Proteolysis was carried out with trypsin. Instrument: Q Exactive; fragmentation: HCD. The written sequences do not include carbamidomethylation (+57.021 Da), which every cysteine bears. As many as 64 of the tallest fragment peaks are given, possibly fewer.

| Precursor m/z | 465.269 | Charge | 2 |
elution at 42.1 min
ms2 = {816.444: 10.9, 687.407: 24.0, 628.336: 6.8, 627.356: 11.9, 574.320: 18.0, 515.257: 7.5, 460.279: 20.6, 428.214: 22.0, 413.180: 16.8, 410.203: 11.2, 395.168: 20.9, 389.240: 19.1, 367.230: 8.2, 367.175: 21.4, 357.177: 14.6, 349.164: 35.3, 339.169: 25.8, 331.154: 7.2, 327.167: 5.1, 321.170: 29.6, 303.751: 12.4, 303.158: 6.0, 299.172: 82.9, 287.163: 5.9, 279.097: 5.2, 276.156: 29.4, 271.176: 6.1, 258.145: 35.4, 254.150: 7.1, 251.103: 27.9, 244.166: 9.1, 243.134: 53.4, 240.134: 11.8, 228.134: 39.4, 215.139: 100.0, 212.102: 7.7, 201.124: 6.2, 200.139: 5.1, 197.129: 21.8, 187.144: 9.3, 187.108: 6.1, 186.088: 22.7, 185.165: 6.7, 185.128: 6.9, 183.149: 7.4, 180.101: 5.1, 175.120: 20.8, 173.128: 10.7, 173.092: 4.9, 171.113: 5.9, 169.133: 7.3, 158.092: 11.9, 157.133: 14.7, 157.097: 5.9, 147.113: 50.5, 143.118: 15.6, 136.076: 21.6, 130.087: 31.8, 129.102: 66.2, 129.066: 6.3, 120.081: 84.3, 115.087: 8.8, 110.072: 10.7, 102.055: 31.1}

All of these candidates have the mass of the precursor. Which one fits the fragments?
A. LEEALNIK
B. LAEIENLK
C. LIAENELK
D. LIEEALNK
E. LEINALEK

(E)
Per candidate, the matched b and y ions number 5 for A, 3 for B, 3 for C, 3 for D and 8 for E.

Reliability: 0.99
Fragment annotation: 147.113 (y1), 276.156 (y2), 389.240 (y3), 460.279 (y4), 574.320 (y5), 687.407 (y6), 816.444 (y7), 243.134 (b2), 129.102 (y1-H2O), 130.087 (y1-NH3), 258.145 (y2-H2O), 215.139 (a2), 299.172 (internal INA), 339.169 (internal EIN-H2O), 357.177 (internal EIN), 428.214 (internal EINA), 102.055 (imm(E))